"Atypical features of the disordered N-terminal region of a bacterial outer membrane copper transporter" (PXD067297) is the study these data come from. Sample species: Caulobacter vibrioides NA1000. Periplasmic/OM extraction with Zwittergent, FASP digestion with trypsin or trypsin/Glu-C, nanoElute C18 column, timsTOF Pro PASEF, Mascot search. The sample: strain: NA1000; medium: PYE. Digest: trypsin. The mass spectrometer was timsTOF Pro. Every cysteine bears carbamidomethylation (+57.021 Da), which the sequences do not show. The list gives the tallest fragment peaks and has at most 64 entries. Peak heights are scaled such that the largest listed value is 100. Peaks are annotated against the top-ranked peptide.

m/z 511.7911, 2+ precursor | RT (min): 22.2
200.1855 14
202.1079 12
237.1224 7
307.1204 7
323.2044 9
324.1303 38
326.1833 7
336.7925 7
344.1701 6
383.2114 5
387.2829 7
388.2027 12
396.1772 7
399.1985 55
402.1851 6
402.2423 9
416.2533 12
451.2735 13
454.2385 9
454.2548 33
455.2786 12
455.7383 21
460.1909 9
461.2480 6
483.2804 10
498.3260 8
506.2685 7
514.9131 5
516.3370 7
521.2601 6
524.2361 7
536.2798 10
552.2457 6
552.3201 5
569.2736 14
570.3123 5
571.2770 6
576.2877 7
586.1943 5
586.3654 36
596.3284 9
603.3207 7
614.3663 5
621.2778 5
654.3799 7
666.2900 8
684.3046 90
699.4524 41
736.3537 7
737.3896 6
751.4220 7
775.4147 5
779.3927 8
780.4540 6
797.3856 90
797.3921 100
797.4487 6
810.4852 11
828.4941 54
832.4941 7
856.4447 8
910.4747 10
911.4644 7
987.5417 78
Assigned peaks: 324.1303 b3; 483.2804 y8(2+); 586.3654 y5; 699.4524 y6; 810.4852 y7-H2O; 828.4941 y7
Hits: {"GHELAQVLR": "98%"}
Modifications: none
Formula: C44H75N15O13
Monoisotopic mass: 1021.5669 Da
Matched intensity: 18%
Bond coverage: 4 of 8
From protein: DUF2794 domain-containing protein (CCNA_03779, A0A0H3CCI8)
Location: 91-99
Another precursor seems to contribute: LLLDDAHAR, charge 2, m/z 512.28; its peaks: 454.2548 y4; 570.3123 b5; 684.3046 y6; 797.3921 y7; 910.4747 y8